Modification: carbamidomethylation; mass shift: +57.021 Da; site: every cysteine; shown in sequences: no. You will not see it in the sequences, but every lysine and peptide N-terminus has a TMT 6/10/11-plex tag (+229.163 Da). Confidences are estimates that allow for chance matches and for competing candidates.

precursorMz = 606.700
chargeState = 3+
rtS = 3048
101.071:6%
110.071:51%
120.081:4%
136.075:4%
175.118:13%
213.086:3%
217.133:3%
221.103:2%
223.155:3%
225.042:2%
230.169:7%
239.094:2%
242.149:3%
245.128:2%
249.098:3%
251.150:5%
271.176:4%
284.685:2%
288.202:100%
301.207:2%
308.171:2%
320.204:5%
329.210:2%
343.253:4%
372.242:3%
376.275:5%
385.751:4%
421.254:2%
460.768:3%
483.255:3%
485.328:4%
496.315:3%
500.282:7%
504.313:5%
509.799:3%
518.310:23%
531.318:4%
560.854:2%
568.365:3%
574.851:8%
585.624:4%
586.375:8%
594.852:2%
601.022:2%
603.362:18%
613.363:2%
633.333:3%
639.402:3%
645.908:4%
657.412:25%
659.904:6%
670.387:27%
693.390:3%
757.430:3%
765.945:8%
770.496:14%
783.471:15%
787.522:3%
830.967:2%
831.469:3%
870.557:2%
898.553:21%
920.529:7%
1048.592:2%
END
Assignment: AALTALQHLGIPDIR
How sure: very high, 99%
Modified residues: only the fixed ones; Elemental formula: C79[13C]4H141N22[15N]O22; Calculated monoisotopic mass: 1817.0726 Da; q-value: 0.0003; Precursor neutral mass: 1817.078 Da; Residues whose order the peaks leave open: P12-D13
Identified fragments:
| m/z | ion |
|---|---|
| 101.07 | imm(Q) |
| 110.07 | imm(H) |
| 175.12 | y1 |
| 213.09 | int. PD |
| 223.16 | int. HL-28 |
| 230.17 | cleaved tag |
| 242.15 | int. LQ |
| 251.15 | int. HL |
| 271.18 | y2-17 |
| 288.20 | y2 |
| 301.21 | b1 |
| 308.17 | int. HLG |
| 372.24 | b2 |
| 421.25 | int. HLGI |
| 460.77 | y8(2+) |
| 483.26 | y4-17 |
| 485.33 | b3 |
| 500.28 | y4 |
| 509.80 | b8-17(2+) |
| 518.31 | b8(2+) |
| 568.37 | b4-18 |
| 574.85 | b9(2+) |
| 586.38 | b4 |
| 594.85 | b10-17(2+) |
| 601.02 | prec-17(3+) |
| 603.36 | b10(2+) |
| 613.36 | y5 |
| 639.40 | b5-18 |
| 657.41 | b5 |
| 659.90 | b11(2+) |
| 670.39 | y6 |
| 757.43 | b13-17(2+) |
| 765.95 | b13(2+) |
| 770.50 | b6 |
| 783.47 | y7 |
| 870.56 | a7 |
| 898.55 | b7 |
| 920.53 | y8 |
| 1048.59 | y9 |

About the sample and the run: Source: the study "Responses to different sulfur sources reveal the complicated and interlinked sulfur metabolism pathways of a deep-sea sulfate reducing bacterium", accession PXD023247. Sample origin: Oceanidesulfovibrio marinus. The sample: run type: fraction series; strain: CS1; material: cells. Digested with trypsin. Measured on Q Exactive Plus (HCD).